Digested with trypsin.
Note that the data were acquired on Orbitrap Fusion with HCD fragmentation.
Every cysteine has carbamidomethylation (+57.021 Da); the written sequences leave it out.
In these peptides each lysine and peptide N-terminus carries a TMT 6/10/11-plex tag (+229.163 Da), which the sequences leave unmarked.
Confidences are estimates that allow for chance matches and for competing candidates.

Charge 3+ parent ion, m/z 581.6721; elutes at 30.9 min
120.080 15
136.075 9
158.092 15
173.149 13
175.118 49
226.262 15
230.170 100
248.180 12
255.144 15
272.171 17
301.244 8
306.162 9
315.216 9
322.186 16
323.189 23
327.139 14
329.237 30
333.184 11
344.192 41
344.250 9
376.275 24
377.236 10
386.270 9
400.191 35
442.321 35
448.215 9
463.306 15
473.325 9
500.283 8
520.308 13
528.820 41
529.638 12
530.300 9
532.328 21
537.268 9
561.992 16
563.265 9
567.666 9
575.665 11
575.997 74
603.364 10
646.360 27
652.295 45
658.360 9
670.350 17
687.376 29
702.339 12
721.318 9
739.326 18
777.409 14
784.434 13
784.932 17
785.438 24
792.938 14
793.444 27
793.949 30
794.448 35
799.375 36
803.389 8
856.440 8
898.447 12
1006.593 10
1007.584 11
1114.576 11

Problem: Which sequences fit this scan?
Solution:
#1 RWDQGLEKPR, near certain

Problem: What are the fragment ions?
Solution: 158.092 [y1-NH3] | 175.118 [y1] | 230.170 [tag ion] | 255.144 [y2-NH3] | 272.171 [y2] | 315.216 [y3++] | 344.192 [b3++] | 386.270 [b1] | 520.308 [y7-NH3++] | 528.820 [y7++] | 575.665 [precursor-H2O+++] | 575.997 [precursor-NH3+++] | 670.350 [b3-NH3] | 687.376 [b3] | 1114.576 [b7]

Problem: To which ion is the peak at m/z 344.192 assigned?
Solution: Assignment for m/z 344.192: b3++, i.e. the first 3 residues (RWD), charge 2+.